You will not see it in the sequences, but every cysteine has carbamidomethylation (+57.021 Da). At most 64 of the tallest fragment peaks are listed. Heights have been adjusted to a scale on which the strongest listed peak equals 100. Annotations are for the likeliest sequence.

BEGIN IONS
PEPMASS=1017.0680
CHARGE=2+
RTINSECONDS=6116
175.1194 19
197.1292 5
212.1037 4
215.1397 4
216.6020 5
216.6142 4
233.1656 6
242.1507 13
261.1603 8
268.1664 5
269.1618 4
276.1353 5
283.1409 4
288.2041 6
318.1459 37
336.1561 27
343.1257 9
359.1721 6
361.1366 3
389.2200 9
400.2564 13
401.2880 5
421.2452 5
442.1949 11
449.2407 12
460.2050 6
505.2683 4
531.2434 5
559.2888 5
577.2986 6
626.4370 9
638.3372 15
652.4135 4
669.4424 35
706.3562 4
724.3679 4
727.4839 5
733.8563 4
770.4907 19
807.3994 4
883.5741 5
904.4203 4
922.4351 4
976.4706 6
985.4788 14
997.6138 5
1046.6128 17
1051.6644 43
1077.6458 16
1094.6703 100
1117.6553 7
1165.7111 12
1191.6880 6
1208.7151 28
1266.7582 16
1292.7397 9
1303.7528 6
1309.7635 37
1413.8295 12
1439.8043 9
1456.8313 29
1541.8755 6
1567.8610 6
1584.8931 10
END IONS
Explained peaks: 1094.6703 is y(9), 318.1459 is b(3)-H2O, 1309.7635 is y(11), 669.4424 is y(5), 1456.8313 is y(12), 1208.7151 is y(10), 336.1561 is b(3), 175.1194 is y(1), 770.4907 is y(6), 1077.6458 is y(9)-NH3, 242.1507 is internal LQ, 449.2407 is b(4), 1584.8931 is y(13), 1292.7397 is y(11)-NH3, 389.2200 is internal FLQ, 1439.8043 is y(12)-NH3, 261.1603 is internal FL, 288.2041 is y(2), 577.2986 is b(5), 233.1656 is internal FL-CO, 1191.6880 is y(10)-NH3, 1567.8610 is y(13)-NH3, 883.5741 is y(7), 997.6138 is y(8), 197.1292 is internal LT-H2O, 276.1353 is internal QF, 421.2452 is a(4), 401.2880 is y(3), 559.2888 is b(5)-H2O, 724.3679 is b(6), 652.4135 is y(5)-NH3, 212.1037 is internal NP, 706.3562 is b(6)-H2O, 807.3994 is b(7)-H2O, 922.4351 is b(8)-NH3, 269.1618 is internal PK[Carbamyl], 215.1397 is internal LT
Ranked matches:
1) TSFLQFTNPNLTPK[Carbamyl]LLR | very likely, 90%
Modifications: carbamylation on K14
Formula: C93H149N25O26
Explained intensity: 67%
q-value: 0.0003
Observed mass: 2032.121 Da

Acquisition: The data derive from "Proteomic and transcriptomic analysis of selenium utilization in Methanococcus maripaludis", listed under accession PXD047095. Sample origin: Methanococcus maripaludis. Sample details: strain: JJ (DSM 2067); genome: CP026606; material: cells; medium: McSe medium. Proteolysis was carried out with trypsin. Tandem mass spectra were obtained on Q Exactive by means of HCD fragmentation.